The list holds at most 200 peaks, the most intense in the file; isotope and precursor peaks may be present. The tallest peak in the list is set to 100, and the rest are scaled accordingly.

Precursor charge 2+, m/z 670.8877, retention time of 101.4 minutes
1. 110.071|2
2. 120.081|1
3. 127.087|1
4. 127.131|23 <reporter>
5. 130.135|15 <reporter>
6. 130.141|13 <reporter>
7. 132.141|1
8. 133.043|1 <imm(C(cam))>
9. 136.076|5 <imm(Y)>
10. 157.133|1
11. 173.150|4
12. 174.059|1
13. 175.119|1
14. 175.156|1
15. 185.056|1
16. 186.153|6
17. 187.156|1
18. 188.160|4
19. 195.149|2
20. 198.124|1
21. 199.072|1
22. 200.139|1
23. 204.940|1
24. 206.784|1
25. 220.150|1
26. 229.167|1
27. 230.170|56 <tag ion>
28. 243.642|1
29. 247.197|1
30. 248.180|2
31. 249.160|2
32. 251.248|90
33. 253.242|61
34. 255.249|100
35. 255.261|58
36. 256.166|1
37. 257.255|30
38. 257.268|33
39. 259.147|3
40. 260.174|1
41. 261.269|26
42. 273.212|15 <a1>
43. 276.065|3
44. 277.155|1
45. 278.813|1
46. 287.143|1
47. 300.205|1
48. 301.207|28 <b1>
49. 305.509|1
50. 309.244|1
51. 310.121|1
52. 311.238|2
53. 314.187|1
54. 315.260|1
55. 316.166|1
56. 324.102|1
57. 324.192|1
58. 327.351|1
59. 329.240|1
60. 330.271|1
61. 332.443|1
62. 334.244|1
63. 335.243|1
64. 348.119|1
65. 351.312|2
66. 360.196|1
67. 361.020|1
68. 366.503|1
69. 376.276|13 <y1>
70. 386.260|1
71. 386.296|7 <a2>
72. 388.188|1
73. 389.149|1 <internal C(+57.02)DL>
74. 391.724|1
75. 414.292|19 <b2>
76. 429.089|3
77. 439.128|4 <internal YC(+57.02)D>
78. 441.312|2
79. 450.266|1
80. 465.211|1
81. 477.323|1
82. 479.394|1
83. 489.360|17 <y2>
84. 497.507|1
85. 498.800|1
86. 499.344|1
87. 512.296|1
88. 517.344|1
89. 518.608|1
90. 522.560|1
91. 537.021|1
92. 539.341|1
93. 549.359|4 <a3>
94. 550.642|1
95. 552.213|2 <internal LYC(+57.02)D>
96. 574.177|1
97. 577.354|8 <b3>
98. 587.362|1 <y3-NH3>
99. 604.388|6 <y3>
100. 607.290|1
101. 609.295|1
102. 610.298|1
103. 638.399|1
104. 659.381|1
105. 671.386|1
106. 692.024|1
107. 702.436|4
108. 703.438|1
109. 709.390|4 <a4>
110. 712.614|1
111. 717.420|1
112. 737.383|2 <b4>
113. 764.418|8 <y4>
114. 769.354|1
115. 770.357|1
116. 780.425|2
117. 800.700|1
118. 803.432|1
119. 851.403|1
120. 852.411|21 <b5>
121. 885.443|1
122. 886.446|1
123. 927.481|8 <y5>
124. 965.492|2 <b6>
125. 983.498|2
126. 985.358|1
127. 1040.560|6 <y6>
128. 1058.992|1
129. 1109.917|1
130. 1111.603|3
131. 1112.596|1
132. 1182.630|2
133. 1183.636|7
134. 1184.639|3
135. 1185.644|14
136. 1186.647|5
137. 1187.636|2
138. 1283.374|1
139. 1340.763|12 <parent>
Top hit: (+229.16)-ALYC(+57.02)DLK(+229.16)
Conf.: very high
Elemental formula: C55[13C]8H103N11[15N]2O16S
Error: +2.5 ppm
Backbone bonds with an ion: 6 of 6
Neutral mass: 1339.761 Da
Residues the ladder does not order: none

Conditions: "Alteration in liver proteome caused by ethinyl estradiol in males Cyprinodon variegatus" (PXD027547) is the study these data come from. Taxon: Cyprinodon variegatus. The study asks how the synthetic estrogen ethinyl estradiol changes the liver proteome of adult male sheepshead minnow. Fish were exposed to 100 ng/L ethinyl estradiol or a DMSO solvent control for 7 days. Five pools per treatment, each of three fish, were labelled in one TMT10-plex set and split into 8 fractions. Sample conditions: run type: fraction series; material: liver; sex: male; TMT mix: 5 ethinyl estradiol 100 ng/L pools and 5 solvent control (DMSO) pools; time: 7 days exposure. The digestion used trypsin. Spectra were acquired on LTQ Orbitrap Elite.